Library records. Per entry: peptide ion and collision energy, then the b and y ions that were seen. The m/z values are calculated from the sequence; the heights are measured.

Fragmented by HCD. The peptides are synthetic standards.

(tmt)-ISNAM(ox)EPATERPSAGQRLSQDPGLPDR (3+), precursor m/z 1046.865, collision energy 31
175.119 (25) [y1]
343.254 (2) [b1]
654.357 (100) [y6]
891.444 (4) [b6]
925.485 (2) [y17^2]
1124.575 (4) [y21^2]
1243.119 (76) [b21^2]
1482.738 (8) [b26^2]

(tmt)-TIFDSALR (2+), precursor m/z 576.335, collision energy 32
175.119 (72) [y1]
288.203 (4) [y2]
331.218 (17) [b1]
444.302 (14) [b2]
446.272 (100) [y4]
591.370 (7) [b3]
706.397 (86) [b4]
708.367 (16) [y6]
793.429 (25) [b5]
821.452 (17) [y7]
864.466 (63) [b6]
977.551 (26) [b7]

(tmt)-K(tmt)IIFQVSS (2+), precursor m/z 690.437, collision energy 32
193.082 (4) [y2]
480.836 (21) [b4^2]
544.865 (100) [b5^2]
587.428 (4) [b1]
594.399 (40) [b6^2]
637.915 (19) [b7^2]
700.512 (4) [b2]
813.596 (4) [b3]
960.665 (3) [b4]
1088.723 (3) [b5]

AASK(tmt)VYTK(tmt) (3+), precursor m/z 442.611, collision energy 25
143.081 (12) [b2]
230.114 (3) [b3]
239.165 (2) [y2^2]
294.189 (17) [b4^2]
320.697 (7) [y3^2]
343.724 (28) [b5^2]
370.231 (2) [y4^2]
376.276 (42) [y1]
425.255 (8) [b6^2]
475.779 (2) [b7^2]
477.323 (100) [y2]
548.860 (7) [y5^2]
587.371 (42) [b4]
592.376 (22) [y6^2]
640.387 (99) [y3]
686.440 (18) [b5]
739.455 (17) [y4]

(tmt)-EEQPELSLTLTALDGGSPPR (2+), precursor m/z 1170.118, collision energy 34
175.119 (6) [y1]
272.172 (2) [y2]
359.213 (24) [b1]
369.224 (20) [y3]
456.257 (2) [y4]
488.255 (43) [b2]
570.299 (100) [y6]
616.314 (76) [b3]
685.326 (5) [y7]
713.367 (3) [b4]
798.410 (5) [y8]
842.409 (17) [b5]
869.448 (8) [y9]
955.493 (16) [b6]
970.495 (7) [y10]
1042.525 (8) [b7]
1083.579 (7) [y11]
1155.609 (13) [b8]
1184.627 (12) [y12]
1256.657 (7) [b9]
1297.711 (6) [y13]
1369.741 (4) [b10]
1384.743 (9) [y14]
1497.827 (5) [y15]
1723.922 (14) [y17]
1769.937 (5) [b14]

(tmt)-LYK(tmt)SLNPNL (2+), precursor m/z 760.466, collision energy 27
246.145 (4) [y2]
343.198 (43) [y3]
343.254 (11) [b1]
457.241 (8) [y4]
475.807 (4) [b4^2]
506.318 (4) [b2]
532.349 (14) [b5^2]
589.371 (100) [b6^2]
637.897 (10) [b7^2]
694.919 (51) [b8^2]
863.576 (2) [b3]
950.608 (2) [b4]
1014.615 (2) [y7]
1063.692 (5) [b5]
1177.734 (24) [b6]

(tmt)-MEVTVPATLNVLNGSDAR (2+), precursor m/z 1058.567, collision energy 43
175.119 (26) [y1]
246.156 (100) [y2]
361.211 (40) [b1]
448.215 (2) [y4]
490.253 (94) [b2]
505.237 (6) [y5]
589.322 (42) [b3]
619.279 (3) [y6]
690.369 (41) [b4]
732.363 (4) [y7]
789.438 (17) [b5]
831.432 (2) [y8]
945.475 (2) [y9]
957.528 (1) [b7]
1058.559 (3) [y10]
1159.607 (1) [y11]
1230.644 (1) [y12]
1327.696 (11) [y13]
1426.765 (1) [y14]
1527.812 (2) [y15]

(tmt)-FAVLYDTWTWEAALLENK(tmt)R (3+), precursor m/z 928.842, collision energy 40
175.119 (20) [y1]
323.714 (7) [y3^2]
377.239 (46) [b1]
448.276 (82) [b2]
532.377 (8) [y2]
547.344 (100) [b3]
572.356 (11) [y8^2]
636.877 (8) [y9^2]
646.420 (22) [y3]
660.428 (81) [b4]
729.917 (8) [y10^2]
775.462 (12) [y4]
780.441 (7) [y11^2]
823.492 (36) [b5]
888.546 (20) [y5]
938.518 (83) [b6]
1001.630 (19) [y6]
1039.566 (38) [b7]
1072.668 (21) [y7]
1143.705 (36) [y8]
1272.747 (27) [y9]
1458.827 (20) [y10]
1559.874 (16) [y11]

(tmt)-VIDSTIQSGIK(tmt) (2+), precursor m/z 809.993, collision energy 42
329.239 (100) [b1]
376.276 (70) [y1]
442.323 (27) [b2]
489.360 (12) [y2]
546.381 (24) [y3]
557.350 (72) [b3]
589.335 (2) [y9^2]
633.413 (29) [y4]
644.382 (21) [b4]
745.429 (34) [b5]
761.472 (16) [y5]
858.513 (12) [b6]
874.556 (6) [y6]
975.604 (3) [y7]
986.572 (9) [b7]
1062.636 (8) [y8]
1073.604 (4) [b8]
1130.625 (5) [b9]
1177.663 (5) [y9]
1243.710 (2) [b10]
1290.747 (4) [y10]

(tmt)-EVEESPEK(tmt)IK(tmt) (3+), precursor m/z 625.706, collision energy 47
359.213 (100) [b1]
376.276 (88) [y1]
423.812 (7) [y3^2]
458.281 (37) [b2]
489.360 (30) [y2]
536.860 (14) [y5^2]
580.376 (9) [y6^2]
587.324 (51) [b3]
644.897 (3) [y7^2]
693.879 (5) [b8^2]
716.366 (40) [b4]
758.953 (5) [y9^2]
803.398 (27) [b5]
846.618 (4) [y3]
1029.494 (10) [b7]
1072.713 (7) [y5]